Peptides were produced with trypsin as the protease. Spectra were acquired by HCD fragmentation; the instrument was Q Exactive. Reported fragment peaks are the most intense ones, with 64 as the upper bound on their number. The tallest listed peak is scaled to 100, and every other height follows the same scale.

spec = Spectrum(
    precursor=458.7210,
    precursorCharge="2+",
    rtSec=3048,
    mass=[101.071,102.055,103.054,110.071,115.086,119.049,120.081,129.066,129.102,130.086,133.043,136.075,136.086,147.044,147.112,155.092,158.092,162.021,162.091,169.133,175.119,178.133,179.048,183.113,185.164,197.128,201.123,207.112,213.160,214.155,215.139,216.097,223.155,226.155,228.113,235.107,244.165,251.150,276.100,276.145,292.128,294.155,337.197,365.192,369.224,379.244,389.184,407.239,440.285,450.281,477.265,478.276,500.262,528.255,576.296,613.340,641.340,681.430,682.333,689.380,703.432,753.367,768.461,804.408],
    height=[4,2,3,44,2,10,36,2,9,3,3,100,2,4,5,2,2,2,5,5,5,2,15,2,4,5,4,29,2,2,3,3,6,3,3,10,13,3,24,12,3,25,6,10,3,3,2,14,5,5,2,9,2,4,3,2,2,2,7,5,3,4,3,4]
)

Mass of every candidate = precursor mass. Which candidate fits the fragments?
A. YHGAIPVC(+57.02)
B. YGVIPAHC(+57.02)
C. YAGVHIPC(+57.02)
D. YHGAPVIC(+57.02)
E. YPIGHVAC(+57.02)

C

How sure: almost certain
Peak assignments: 101.071 int. AG-CO, 110.071 imm(H), 129.066 int. AG, 133.043 imm(C(cam)), 136.075 imm(Y), 179.048 y(1), 207.112 a(2), 223.155 int. HI-CO, 235.107 b(2), 251.150 int. HI, 276.100 y(2), 292.128 b(3), 294.155 int. GVH, 365.192 int. AGVH, 389.184 y(3), 407.239 int. GVHI, 500.262 a(5), 528.255 b(5), 613.340 a(6), 641.340 b(6), 682.333 y(6), 753.367 y(7)